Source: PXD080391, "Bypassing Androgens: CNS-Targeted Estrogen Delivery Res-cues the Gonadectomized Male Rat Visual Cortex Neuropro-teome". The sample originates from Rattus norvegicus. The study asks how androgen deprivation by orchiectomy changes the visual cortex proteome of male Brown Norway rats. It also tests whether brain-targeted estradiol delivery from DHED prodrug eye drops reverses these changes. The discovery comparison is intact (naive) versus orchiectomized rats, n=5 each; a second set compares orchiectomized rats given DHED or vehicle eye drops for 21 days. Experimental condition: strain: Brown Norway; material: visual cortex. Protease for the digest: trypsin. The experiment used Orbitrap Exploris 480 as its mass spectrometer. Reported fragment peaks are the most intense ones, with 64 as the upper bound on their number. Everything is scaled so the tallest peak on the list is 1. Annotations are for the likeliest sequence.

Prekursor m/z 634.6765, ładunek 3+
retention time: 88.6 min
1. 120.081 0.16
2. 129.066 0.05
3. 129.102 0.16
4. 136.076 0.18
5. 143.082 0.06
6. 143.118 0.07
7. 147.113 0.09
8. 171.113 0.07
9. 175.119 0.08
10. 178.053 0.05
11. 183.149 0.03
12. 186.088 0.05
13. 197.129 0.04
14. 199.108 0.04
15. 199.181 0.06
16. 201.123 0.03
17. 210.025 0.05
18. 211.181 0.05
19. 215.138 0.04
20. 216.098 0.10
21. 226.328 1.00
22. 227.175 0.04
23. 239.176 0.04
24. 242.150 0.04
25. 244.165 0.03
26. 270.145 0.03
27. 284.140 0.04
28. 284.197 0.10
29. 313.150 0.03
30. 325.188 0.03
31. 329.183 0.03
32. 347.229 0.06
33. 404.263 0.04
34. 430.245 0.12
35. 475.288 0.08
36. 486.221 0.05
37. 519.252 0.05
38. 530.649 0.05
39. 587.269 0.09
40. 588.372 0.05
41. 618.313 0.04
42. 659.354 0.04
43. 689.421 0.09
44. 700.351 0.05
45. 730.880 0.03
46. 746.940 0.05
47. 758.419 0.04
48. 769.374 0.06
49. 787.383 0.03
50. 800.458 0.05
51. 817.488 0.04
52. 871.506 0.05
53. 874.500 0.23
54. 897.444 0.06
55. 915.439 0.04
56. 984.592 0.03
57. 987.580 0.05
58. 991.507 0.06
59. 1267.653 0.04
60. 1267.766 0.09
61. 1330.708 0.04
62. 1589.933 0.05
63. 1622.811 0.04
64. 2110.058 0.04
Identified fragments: y1 +K 147.11 | y3 +SL 347.23 | y4 +Q 475.29 | y5 +L 588.37 | y6 +T 689.42 | y8 +GQ 874.50 | y9 +L 987.58 | b2 +TP 199.11 | b3 +A 270.15 | b5 +SE 486.22 | b6 +T 587.27 | b7 +L 700.35 | b8 +S 787.38 | b9 +Q 915.44 | y1-H2O 129.10 | y7-NH3 800.46 | b8-H2O 769.37 | a2 171.11 | a3 242.15 | internal LSQ 329.18
Leading candidate: TPASETLSQLGQTLQSLK
Assignment confidence: near certain
Other possibilities: -
Modifications: none; Elemental formula: C81H140N22O30; Monoisotopic mass: 1901.0106 Da; Error: -1.5 ppm; Bond coverage: 13 of 17; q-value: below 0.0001; From protein: Neuronal pentraxin-1 (Nptx1, P47971); Residues: 124-141
Looks chimeric with: GLLIINTLPWK [z=2] - b3 284.20 | y3 430.25 | y6 758.42 | y7 871.51 | y8 984.59